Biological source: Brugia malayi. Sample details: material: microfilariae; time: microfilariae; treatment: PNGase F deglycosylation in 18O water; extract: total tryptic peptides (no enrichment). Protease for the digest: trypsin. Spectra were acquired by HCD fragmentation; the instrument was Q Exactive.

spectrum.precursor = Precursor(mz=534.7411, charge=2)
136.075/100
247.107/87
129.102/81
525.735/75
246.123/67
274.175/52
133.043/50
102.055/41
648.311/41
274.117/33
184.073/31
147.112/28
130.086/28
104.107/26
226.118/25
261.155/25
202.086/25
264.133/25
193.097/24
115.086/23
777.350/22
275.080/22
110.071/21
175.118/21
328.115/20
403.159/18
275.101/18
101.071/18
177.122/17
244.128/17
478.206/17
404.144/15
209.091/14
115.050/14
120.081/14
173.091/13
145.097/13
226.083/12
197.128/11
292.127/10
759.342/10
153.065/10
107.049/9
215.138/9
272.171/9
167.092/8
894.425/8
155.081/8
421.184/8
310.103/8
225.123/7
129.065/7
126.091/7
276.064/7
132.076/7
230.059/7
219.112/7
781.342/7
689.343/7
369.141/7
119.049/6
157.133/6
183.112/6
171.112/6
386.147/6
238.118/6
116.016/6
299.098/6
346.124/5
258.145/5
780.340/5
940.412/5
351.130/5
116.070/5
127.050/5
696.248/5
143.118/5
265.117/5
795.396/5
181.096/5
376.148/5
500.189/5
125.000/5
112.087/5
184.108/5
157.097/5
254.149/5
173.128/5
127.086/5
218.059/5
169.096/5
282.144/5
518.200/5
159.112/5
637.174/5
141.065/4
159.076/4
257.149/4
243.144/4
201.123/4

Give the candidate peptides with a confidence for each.
1. QYELGGC(+57.02)NK - very high, 99%

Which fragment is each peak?
101.071 = a(1) | 102.055 = imm E | 129.102 = y(1)-H2O | 130.086 = y(1)-NH3 | 133.043 = imm C(cam) | 136.075 = imm Y | 147.112 = y(1) | 243.144 = y(2)-H2O | 244.128 = y(2)-NH3 | 261.155 = y(2) | 264.133 = a(2) | 274.117 = b(2)-H2O | 275.080 = internal GGC(+57.02) | 275.101 = b(2)-NH3 | 292.127 = b(2) | 403.159 = b(3)-H2O | 404.144 = b(3)-NH3 | 421.184 = y(3) | 478.206 = y(4) | 518.200 = y(5)-NH3 | 525.735 = prec-H2O 2+ | 648.311 = y(6) | 759.342 = y(7)-H2O | 777.350 = y(7) | 940.412 = y(8)

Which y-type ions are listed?
y1, y2, y3, y4, y6, y7 and y8.

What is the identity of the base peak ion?
Assignment for m/z 136.075: imm Y, i.e. the immonium ion of tyrosine.

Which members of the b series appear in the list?
b2.

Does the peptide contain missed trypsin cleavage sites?
Missed sites: 0.